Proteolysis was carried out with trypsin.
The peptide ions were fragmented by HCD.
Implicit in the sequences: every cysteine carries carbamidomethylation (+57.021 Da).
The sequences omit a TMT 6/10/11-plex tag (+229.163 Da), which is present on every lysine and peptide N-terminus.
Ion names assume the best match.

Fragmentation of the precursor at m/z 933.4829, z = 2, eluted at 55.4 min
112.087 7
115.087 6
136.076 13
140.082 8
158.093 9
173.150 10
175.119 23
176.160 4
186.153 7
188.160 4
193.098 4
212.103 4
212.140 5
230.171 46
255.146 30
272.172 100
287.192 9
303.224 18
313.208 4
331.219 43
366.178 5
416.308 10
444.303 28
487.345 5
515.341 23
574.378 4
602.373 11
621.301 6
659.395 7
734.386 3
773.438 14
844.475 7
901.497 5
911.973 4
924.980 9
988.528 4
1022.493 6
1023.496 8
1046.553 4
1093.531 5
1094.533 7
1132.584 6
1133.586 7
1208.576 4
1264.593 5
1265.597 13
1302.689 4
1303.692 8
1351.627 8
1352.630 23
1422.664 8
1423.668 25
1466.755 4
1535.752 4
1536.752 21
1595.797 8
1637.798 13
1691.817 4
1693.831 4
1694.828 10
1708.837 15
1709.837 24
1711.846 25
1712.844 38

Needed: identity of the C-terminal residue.
That is arginine (R).

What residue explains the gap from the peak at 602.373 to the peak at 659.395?
The difference is 57.022, which corresponds to glycine (G), residue mass 57.021.

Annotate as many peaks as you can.
y1 at 175.119; y2 at 272.172; y5 at 621.301; y6 at 734.386; y10 at 1022.493; y11 at 1093.531; y13 at 1264.593; y14 at 1351.627; y15 at 1422.664; y16 at 1535.752; b1 at 331.219; b2 at 444.303; b3 at 515.341; b4 at 602.373; b5 at 659.395; b6 at 773.438; b7 at 844.475; b8 at 901.497; b9 at 988.528; b11 at 1132.584; b13 at 1302.689; y1-NH3 at 158.093; y2-NH3 at 255.146; a1 at 303.224; a2 at 416.308; a3 at 487.345; a4 at 574.378; parent-NH3++ at 924.980; Imm-R-NH3 at 112.087; Imm-Y at 136.076; tag ion at 230.171; y10 13C at 1023.496; y11 13C at 1094.533; b11 13C at 1133.586

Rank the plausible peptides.
TLASGNAGSGSLGYEPR 99%

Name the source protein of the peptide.
Otefin (Ote, P20240), residues 358 to 374.